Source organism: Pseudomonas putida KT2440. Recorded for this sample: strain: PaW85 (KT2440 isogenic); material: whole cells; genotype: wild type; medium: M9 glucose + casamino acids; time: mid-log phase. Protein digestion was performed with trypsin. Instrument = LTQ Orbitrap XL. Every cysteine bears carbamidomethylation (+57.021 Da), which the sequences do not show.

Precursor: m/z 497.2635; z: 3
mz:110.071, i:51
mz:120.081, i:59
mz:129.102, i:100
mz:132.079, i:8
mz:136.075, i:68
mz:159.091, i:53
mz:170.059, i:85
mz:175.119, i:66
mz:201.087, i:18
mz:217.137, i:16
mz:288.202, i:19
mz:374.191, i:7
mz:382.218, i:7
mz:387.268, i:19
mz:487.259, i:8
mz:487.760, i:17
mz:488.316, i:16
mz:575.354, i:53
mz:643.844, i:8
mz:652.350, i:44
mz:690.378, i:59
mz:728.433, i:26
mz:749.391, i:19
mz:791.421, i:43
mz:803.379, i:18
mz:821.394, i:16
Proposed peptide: WQRDLTDSTVLR
How sure: high
Runners-up: -
Precursor mass error: +0.1 ppm
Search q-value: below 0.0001
Source protein: Adenylosuccinate lyase (purB, Q88FR7)
Species: Pseudomonas putida
Residues whose order the peaks leave open: Q2-L5
Ion assignments:
- y1, 175.119
- y2, 288.202
- y3, 387.268
- y4, 488.316
- y5, 575.354
- y6, 690.378
- y7, 791.421
- y11++, 652.350
- y11-NH3++, 643.844
- imm(W), 159.091